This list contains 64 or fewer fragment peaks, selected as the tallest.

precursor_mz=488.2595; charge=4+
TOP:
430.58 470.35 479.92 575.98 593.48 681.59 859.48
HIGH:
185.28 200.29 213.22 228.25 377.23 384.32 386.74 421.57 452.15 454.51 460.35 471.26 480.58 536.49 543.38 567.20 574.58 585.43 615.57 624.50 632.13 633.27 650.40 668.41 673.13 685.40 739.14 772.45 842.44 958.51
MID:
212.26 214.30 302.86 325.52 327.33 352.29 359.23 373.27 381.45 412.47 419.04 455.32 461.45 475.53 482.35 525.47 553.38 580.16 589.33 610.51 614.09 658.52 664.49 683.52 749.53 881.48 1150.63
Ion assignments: 536.49 -> y4; 664.49 -> y5; 470.35 -> y7^2; 1150.63 -> y9; 575.98 -> y9^2; 633.27 -> y10^2; 681.59 -> y11^2; 739.14 -> y12^2; 213.22 -> b2; 373.27 -> b3; 589.33 -> b5; 668.41 -> b6-18; 185.28 -> a2; 580.16 -> y14^3 or b10^2; 772.45 -> b13-18^2 or a7
Candidates, best first:
1. VIC(cam)TDPNPNFKKFLEK, probability 99%
Modifications: carbamidomethylation on C3
Bonds covered: 9 of 15
From protein: Thiol S-methyltransferase TMT1A-like (LOC110074168, A0A6J0STR3)
Taxon: Pogona vitticeps
Measured neutral mass: 1949.009 Da
Order taken from the database: V1-I2, P8-N9, F10-K11, F13-K16

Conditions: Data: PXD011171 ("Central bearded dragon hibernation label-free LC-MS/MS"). The sample derives from Pogona vitticeps. Enzyme: trypsin. The instrument was Orbitrap Fusion Lumos. Fragment tolerance: 0.5 m/z.